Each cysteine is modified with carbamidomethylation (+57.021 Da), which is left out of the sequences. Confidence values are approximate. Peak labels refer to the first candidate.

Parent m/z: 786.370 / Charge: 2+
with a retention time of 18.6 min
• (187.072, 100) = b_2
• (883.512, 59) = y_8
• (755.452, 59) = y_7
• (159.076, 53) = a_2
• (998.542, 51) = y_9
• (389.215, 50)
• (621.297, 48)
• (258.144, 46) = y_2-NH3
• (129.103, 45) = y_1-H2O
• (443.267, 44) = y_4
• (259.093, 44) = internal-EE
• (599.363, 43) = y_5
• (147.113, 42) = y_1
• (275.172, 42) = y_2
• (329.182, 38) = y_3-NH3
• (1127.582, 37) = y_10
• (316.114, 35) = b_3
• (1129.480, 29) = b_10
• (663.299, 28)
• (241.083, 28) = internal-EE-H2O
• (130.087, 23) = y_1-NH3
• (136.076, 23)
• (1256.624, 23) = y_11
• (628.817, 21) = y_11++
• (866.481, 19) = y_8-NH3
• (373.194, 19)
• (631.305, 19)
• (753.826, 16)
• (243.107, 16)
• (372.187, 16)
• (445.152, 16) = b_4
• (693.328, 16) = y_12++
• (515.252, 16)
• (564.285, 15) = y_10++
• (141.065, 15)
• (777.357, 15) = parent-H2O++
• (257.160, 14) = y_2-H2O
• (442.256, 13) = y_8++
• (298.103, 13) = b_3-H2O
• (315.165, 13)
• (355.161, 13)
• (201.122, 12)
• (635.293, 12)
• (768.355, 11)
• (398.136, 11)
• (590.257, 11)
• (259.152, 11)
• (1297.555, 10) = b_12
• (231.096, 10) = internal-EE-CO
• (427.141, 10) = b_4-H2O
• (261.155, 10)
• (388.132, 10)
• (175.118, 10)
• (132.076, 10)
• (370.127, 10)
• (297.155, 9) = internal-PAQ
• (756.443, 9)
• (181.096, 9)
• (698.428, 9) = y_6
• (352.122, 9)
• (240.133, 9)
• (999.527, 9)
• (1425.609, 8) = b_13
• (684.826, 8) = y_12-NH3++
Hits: {"GEEEEDQGVRPAQK": "99%"}
Explained intensity: 70%
Protein match: Protein CASC3 (casc-3, G5EDE4)
Taxon: Caenorhabditis elegans
Precursor neutral mass: 1570.725 Da

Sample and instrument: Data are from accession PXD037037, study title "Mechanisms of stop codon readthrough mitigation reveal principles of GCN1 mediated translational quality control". The study covers Caenorhabditis elegans and Homo sapiens. The protease used was trypsin. Setup: Q Exactive HF, HCD.